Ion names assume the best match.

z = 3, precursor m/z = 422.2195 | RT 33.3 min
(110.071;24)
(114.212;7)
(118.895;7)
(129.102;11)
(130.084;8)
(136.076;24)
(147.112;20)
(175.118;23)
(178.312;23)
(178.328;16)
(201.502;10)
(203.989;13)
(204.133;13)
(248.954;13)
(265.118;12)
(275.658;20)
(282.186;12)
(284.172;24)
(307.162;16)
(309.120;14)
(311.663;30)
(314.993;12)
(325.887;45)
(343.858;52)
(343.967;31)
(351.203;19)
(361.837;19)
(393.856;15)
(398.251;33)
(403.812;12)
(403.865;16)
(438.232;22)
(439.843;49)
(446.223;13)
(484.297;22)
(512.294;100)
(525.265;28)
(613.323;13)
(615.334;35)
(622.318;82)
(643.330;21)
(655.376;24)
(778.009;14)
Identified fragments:
- y1-18, 129.102
- y1-17, 130.084
- y1, 147.112
- y2, 204.133
- y6^2+, 311.663
- y3, 351.203
- y4, 438.232
- a5, 484.297
- b5, 512.294
- y5, 525.265
- a6, 615.334
- y6, 622.318
- b6, 643.330
Peptide call: ARVQGMPSSFGK
P(correct): 0.99
Formula: C54H89N17O16S
Precursor error: -2.1 ppm
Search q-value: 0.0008
Precursor neutral mass: 1263.637 Da
Order not fixed by the main ion series: A1-G5

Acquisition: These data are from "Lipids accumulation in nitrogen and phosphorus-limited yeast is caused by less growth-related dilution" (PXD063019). Organisms in this study: Yarrowia lipolytica and Rhodotorula toruloides. The protease used was trypsin. MS2 fragmentation method: HCD.